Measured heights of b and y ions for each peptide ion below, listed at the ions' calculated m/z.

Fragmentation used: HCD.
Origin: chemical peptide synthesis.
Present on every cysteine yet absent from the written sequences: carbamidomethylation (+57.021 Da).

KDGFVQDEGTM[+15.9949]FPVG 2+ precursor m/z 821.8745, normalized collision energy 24
175.108 20 y2
244.129 20 b2
272.160 999 y3
419.229 240 y4
448.219 30 b4
539.246 20 b10++
547.287 110 b5
566.264 20 y5
612.764 90 b11++
675.346 70 b6
686.298 120 b12++
724.333 30 y7
734.824 150 b13++
784.359 110 b14++
790.373 100 b7
853.376 10 y8
919.416 70 b8
968.403 20 y9
976.437 20 b9
1077.485 50 b10
1096.462 30 y10
1224.520 190 b11
1371.589 629 b12

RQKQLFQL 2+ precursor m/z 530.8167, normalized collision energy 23
132.102 40 y1
260.160 343 y2
285.167 71 b2
327.706 20 b5++
401.240 91 b6++
407.229 141 y3
413.262 101 b3
465.269 999 b7++
520.313 40 y4
541.320 172 b4
648.372 30 y5
654.405 313 b5
776.466 20 y6
801.473 676 b6
929.532 30 b7

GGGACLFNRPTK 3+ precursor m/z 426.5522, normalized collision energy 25
115.050 200 b2
147.113 60 y1
172.072 120 b3
243.109 40 b4
308.182 20 y5++
345.213 40 y3
381.716 160 y6++
438.259 290 y7++
501.314 20 y4
518.274 999 y8++
553.792 390 y9++
582.303 869 y10++
610.814 80 y11++
615.357 80 y5
762.426 180 y6
875.510 60 y7
1035.540 10 y8

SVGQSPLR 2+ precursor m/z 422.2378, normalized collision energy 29
175.119 60 y1
187.108 140 b2
244.129 20 b3
385.256 60 y3
472.288 170 y4
600.346 70 y5
657.368 999 y6

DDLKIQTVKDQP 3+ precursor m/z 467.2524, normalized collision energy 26
116.071 999 y1
231.061 549 b2
244.129 50 y2
344.145 70 b3
357.195 30 b6++
359.156 30 y3
407.719 20 b7++
408.217 30 y7++
472.240 60 b4
487.251 210 y4
521.301 50 b9++
528.806 250 y9++
578.814 110 b10++
585.348 689 y10++
586.320 360 y5
642.843 360 b11++
687.367 200 y6
713.383 100 b6
814.430 90 b7
815.426 70 y7
913.499 70 b8
928.510 70 y8

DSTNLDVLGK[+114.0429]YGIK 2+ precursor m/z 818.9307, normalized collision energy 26
147.113 150 y1
203.066 70 b2
260.197 50 y2
304.114 30 b3
317.218 200 y3
418.157 230 b4
480.282 270 y4
531.241 380 b5
610.356 50 y10++
646.268 210 b6
667.377 140 y11++
717.901 190 y12++
722.420 140 y5
745.336 220 b7
761.417 90 y13++
779.441 939 y6
858.420 140 b8
892.525 779 y7
915.442 30 b9
991.594 410 y8
1106.620 999 y9
1157.580 50 b10
1219.704 270 y10
1320.643 30 b11
1333.747 110 y11
1377.664 10 b12
1490.749 40 b13

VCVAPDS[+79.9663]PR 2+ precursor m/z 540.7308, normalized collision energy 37
175.119 240 y1
260.106 999 b2
272.172 869 y2
326.129 80 y5++
359.175 120 b3
554.197 40 y4
651.250 260 y5
722.287 220 y6
821.355 170 y7